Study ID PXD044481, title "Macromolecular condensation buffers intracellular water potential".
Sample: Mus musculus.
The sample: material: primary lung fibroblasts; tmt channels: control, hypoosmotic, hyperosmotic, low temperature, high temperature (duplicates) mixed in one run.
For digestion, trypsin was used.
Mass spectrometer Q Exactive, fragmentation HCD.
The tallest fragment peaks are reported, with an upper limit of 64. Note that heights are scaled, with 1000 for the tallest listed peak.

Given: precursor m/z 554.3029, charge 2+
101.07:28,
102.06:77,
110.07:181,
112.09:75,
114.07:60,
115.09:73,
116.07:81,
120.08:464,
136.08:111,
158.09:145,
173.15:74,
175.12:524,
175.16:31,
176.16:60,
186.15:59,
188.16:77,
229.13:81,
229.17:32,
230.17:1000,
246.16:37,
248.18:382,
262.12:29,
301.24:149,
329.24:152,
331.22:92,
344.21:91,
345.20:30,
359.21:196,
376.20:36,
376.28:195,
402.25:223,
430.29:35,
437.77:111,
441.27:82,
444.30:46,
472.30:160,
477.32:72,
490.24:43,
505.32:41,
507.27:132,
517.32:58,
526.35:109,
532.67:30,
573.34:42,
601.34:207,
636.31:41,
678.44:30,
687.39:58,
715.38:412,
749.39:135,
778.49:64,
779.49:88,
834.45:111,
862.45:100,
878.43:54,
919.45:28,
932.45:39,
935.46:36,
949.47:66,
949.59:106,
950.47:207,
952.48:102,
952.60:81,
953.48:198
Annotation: [(102.06, "imm E"), (112.09, "imm R-NH3"), (120.08, "imm F"), (158.09, "y1-NH3"), (175.12, "y1"), (229.13, "y2-NH3"), (230.17, "cleaved tag"), (246.16, "y2"), (331.22, "a1"), (359.21, "b1"), (376.20, "y3-NH3"), (444.30, "a2"), (472.30, "b2"), (490.24, "y4-NH3"), (507.27, "y4"), (573.34, "a3"), (601.34, "b3"), (636.31, "y5"), (687.39, "a4"), (715.38, "b4"), (749.39, "y6"), (834.45, "a5"), (862.45, "b5")]
Candidates, best first:
1) (tmt)-EIENFAR, probability 99%
Modified residues: a TMT 6/10/11-plex tag on the N-terminus
Source protein: Glutathione peroxidase 7 (Gpx7, Q99LJ6)
Measured neutral mass: 1106.591 Da
Order not shown by the fragments: none